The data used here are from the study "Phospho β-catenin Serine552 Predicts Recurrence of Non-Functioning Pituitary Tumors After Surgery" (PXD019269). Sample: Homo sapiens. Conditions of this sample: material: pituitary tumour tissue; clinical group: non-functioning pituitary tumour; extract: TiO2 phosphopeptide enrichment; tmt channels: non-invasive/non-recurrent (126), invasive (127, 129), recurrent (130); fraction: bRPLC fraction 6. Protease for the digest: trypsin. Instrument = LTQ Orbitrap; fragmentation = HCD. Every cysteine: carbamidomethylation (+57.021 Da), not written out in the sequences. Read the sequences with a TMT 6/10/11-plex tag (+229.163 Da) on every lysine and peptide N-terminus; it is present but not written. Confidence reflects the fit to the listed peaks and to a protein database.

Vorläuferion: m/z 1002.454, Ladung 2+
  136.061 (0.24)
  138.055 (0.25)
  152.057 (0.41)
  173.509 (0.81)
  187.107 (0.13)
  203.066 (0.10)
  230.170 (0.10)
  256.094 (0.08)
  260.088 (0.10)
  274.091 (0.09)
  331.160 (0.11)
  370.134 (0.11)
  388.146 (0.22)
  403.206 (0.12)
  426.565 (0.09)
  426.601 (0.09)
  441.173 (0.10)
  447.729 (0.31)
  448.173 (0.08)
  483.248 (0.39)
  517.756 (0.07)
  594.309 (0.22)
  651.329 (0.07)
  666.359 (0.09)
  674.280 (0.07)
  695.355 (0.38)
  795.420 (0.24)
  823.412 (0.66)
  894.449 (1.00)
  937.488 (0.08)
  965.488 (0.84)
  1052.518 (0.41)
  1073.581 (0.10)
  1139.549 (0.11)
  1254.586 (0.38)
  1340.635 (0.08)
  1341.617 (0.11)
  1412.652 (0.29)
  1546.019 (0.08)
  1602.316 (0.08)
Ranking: {"GGSYTQAASSDSAQGSDVS": "99%"}
Formula: C77[13C]4H127N22[15N]O36 | Calculated mass: 2002.8919 Da | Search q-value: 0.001 | Neutral mass: 2002.893 Da | Cleavage: one end was not made by the enzyme
Annotated peaks:
594.309 b4
695.355 b5
823.412 b6
894.449 b7
965.488 b8
1052.518 b9
1139.549 b10
1254.586 b11
1341.617 b12
1412.652 b13
187.107 y2-H2O
795.420 a6
937.488 a8
203.066 SD internal
260.088 GSD internal
388.146 QGSD internal
230.170 whole tag